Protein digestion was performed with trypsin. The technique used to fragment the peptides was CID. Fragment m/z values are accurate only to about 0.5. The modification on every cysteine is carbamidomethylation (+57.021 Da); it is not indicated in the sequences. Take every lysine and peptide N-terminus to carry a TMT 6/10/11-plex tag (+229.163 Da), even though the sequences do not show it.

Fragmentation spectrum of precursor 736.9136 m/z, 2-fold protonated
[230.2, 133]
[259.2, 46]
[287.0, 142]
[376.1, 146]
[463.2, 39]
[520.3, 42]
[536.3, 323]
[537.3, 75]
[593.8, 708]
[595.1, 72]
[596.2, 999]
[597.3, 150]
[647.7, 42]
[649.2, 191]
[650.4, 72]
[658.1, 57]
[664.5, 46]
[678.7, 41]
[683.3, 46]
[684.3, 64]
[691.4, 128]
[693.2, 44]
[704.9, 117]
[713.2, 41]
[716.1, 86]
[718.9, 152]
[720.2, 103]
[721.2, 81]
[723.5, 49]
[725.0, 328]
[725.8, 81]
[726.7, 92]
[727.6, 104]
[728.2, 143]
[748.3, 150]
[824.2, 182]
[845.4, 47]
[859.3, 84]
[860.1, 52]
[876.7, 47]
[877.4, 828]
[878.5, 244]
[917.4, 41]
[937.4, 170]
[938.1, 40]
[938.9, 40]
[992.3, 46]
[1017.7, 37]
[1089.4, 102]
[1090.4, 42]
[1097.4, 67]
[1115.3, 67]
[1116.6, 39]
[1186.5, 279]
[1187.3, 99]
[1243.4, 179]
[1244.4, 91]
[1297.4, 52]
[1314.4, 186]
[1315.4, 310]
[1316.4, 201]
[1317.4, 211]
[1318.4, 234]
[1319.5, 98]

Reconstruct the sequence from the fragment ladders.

The precursor is at m/z 736.9136, its charge is 2+, and its neutral mass is 1471.813 Da.

y fragments, read from the C-terminus, starting with one water and one proton (19.018):
y1 376.1: +357.1 = K(+229.16)
y2 536.3: +160.2 = C(+57.02)
y3 649.2: +112.9 = L/I
y4 748.3: +99.1 = V
y5 877.4: +129.1 = E
y6 992.3: +114.9 = D
y7 1089.4: +97.1 = P
y8 1186.5: +97.1 = P
Last y ion to MH+: 286.3 = G with the terminal +229.16

b ladder as read from the N-terminus, with a proton (1.007) as the base:
b1 287.0: +286.0 = G with the terminal +229.16
b ion 596.2: +309.2 = a gap of unknown composition
b ion 824.2: +228.0 = a mass that would fit D + L/I, or E + V, or M + P, or N + N
b ion 937.4: +113.2 = L/I
b ion 1097.4: +160.0 = C(+57.02)
Remainder from the last b ion to MH+ minus water: 357.4 = K(+229.16)

The matched peptide is GPPDEVICK, calculated mass 1471.811 Da. Note that the steps do not separate L from I.

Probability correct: 0.99
Annotation: y1 at 376.1, y2 at 536.3, y3 at 649.2, y4 at 748.3, y5 at 877.4, y6 at 992.3, y7 at 1089.4, y8 at 1186.5, y8^2+ at 593.8, b1 at 287.0, b4 at 596.2, b6 at 824.2, b7 at 937.4, b8 at 1097.4, y5-H2O at 859.3, b3-H2O at 463.2, a1 at 259.2, precursor-H2O^2+ at 727.6, y2 isotope at 537.3, b4 isotope at 597.3, y5-H2O isotope at 860.1, y5 isotope at 878.5, y7 isotope at 1090.4, y8 isotope at 1187.3